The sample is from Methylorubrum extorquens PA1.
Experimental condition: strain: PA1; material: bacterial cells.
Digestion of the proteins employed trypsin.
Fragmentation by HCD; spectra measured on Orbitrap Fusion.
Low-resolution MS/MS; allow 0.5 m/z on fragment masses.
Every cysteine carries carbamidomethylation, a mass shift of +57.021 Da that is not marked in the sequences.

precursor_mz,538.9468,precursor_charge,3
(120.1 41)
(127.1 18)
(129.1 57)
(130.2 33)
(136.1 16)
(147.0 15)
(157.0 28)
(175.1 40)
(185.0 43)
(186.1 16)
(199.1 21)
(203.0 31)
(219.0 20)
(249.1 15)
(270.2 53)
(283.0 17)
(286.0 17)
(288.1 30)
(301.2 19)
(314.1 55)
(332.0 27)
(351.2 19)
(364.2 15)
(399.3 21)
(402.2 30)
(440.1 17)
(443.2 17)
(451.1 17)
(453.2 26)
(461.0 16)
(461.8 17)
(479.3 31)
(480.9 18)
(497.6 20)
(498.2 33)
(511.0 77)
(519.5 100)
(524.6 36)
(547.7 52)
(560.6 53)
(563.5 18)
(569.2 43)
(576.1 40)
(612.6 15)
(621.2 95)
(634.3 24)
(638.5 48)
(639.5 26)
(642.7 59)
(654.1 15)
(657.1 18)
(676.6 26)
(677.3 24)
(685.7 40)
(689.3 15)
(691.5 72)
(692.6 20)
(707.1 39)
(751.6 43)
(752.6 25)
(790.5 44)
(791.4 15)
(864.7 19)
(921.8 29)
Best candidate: DSEFVDK(carb)LVHINR
Reliability: 0.85
Calculated monoisotopic mass: 1613.8162 Da | Error: +1.5 ppm | Bond coverage: 7 of 12 | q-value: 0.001 | Protein: Small ribosomal subunit protein uS5 (rpsE, A9W4S3) | Residues: 17-29 | Organism: Methylorubrum extorquens | Stretches of unproven order: D1-S2, V9-R13
Ion assignments: 120.1 (F immonium) | 175.1 (y1 or a2) | 461.8 (y7^2) | 479.3 (b4) | 519.5 (y8^2) | 569.2 (y9^2) | 638.5 (y5) | 639.5 (y5 M+1) | 642.7 (y10^2) | 707.1 (y11^2) | 751.6 (y6) | 752.6 (y6 M+1)